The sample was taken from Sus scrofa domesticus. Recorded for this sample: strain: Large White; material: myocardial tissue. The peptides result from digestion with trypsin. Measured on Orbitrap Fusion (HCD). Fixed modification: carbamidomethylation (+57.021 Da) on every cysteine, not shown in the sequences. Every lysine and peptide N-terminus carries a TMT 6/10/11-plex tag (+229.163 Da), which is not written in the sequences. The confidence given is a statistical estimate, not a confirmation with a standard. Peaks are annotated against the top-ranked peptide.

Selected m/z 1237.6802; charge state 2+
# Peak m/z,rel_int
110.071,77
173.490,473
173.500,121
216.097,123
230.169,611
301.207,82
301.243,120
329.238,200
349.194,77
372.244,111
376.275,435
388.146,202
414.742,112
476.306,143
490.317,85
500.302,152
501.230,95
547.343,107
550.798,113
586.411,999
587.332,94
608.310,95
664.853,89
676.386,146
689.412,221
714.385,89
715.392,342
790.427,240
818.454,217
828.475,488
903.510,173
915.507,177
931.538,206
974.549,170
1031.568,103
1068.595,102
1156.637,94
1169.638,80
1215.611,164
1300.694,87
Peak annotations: 586.411 -> y3, 230.169 -> intact tag, 376.275 -> y1, 790.427 -> b5, 329.238 -> b1, 903.510 -> b6, 974.549 -> b7, 676.386 -> b4, 476.306 -> b2, 301.243 -> a1, 547.343 -> b3, 1031.568 -> b8, 1156.637 -> y9
First choice: VFAENLAGLSSPSPSSDPIK (99%)
Formula: C105[13C]8H182N24[15N]2O35
Error: -0.5 ppm
Intensity explained: 45%
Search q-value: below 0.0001
Stretches of unproven order: L9-S11, P12-D17, P18-I19
Likely co-fragmented peptide: AAQSQLSQGDLVVAIDGVNTDTMTHLEAQNK, 3+, precursor 1238.31. Ions: 372.244 -> b2, 490.317 -> y2, 500.302 -> b3, 587.332 -> b4, 689.412 -> y4, 715.392 -> b5, 818.454 -> y5, 828.475 -> b6, 915.507 -> b7, 931.538 -> y6, 1068.595 -> y7, 1169.638 -> y8, 1215.611 -> b10